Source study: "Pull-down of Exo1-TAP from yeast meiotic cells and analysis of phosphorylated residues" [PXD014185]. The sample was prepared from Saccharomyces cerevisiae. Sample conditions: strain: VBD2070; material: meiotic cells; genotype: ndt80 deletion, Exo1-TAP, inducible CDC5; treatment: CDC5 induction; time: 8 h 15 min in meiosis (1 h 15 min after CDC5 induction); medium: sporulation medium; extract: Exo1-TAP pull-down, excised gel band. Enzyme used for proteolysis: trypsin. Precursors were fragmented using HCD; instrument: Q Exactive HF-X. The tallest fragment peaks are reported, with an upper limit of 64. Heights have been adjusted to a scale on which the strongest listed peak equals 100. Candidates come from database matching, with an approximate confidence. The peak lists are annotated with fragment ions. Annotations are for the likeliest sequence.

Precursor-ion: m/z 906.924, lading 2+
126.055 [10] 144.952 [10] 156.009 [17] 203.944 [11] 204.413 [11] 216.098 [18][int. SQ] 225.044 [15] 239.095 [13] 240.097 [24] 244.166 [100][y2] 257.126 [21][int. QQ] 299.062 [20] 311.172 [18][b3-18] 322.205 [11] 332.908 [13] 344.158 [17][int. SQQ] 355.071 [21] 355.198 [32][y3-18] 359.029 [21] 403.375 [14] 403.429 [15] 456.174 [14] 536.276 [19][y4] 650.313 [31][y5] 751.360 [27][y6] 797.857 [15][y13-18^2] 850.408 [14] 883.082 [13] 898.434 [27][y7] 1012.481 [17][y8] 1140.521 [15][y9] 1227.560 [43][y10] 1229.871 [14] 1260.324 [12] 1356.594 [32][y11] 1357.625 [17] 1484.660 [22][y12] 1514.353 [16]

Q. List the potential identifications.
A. LSQQESQNFTNYEPK
Confidence in the match: 99%